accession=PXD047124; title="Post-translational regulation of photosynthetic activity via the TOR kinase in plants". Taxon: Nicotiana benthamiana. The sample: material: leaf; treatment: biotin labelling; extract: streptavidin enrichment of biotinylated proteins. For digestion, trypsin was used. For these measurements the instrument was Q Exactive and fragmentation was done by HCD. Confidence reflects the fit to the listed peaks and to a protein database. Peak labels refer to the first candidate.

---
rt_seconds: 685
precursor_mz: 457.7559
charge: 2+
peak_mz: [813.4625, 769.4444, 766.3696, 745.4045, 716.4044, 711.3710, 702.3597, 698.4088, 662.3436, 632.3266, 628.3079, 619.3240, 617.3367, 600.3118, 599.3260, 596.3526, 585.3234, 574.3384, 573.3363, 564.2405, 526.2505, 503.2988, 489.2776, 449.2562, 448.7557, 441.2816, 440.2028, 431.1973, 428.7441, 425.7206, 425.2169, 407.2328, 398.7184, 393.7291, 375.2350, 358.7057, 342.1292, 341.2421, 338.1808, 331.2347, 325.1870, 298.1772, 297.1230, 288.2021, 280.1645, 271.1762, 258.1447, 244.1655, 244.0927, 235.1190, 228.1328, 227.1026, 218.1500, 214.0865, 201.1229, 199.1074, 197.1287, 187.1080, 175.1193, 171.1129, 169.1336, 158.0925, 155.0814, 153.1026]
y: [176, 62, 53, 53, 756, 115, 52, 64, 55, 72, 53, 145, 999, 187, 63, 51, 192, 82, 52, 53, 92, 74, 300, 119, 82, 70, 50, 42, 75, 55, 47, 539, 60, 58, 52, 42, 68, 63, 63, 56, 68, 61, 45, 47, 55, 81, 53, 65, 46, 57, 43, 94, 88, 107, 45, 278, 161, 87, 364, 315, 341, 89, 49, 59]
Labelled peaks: 175.1193 y1, 288.2021 y2, 375.2350 y3, 489.2776 y4, 617.3367 y5, 716.4044 y6, 358.7057 y6²⁺, 813.4625 y7, 407.2328 y7²⁺, 199.1074 b2, 298.1772 b3, 158.0925 y1-NH3, 271.1762 y2-NH3, 599.3260 y5-H2O, 600.3118 y5-NH3, 398.7184 y7-NH3²⁺, 280.1645 b3-H2O, 171.1129 a2, 448.7557 precursor-H2O²⁺, 169.1336 PV-CO internal, 197.1287 PV internal, 201.1229 SL internal, 228.1328 VQ internal, 325.1870 PVQ internal
Interpretation: TPVQNSLR
Match probability: 99%
Modified residues: none | Formula: C38H67N13O13 | Calculated monoisotopic mass: 913.4981 Da | Error: -1.0 ppm | Bond coverage: 7 of 7 | Precursor neutral mass: 913.497 Da | Residues the ladder does not order: none